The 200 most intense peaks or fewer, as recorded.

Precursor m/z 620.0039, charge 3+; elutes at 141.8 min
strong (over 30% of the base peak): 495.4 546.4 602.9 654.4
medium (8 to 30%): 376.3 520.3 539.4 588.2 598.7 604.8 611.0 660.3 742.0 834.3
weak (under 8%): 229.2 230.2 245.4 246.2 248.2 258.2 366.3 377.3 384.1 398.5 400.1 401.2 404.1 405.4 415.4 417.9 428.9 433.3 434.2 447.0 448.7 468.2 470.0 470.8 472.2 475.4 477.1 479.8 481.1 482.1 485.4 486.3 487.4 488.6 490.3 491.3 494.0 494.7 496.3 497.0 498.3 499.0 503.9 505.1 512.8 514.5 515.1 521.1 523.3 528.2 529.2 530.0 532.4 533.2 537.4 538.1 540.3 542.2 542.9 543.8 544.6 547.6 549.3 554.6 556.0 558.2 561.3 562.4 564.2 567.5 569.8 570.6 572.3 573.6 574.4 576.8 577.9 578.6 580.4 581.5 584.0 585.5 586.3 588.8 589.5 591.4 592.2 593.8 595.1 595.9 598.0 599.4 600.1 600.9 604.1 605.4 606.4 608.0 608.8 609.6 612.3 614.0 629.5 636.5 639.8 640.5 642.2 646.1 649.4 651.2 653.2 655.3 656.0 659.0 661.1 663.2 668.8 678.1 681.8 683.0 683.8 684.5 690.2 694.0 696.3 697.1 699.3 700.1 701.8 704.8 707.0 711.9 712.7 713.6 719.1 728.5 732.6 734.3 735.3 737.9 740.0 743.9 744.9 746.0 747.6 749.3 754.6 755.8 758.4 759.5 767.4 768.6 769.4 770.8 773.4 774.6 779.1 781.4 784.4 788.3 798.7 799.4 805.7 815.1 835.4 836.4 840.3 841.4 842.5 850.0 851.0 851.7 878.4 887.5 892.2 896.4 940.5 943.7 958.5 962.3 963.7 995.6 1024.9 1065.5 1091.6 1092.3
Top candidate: [+229.1629]-FTAEGVQEIDYK[+229.1629] - 99%
Formula: C79[13C]8H134N16[15N]2O26
Theoretical neutral mass: 1856.9926 Da
Intensity explained: 37%
Fragment assignments: y1 376.3, y6^2 512.8, y2 539.4, y2+i 540.3, b8^2 546.4, b9^2 602.9, y3 654.4, b10^2 or b4-H2O 660.3, b5 735.3, b11^2 742.0, y4 767.4, b8 1091.6

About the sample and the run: Protease: trypsin. Acquired on Orbitrap Fusion Lumos with CID. Fragments were measured at unit resolution, so match them within 0.5 m/z.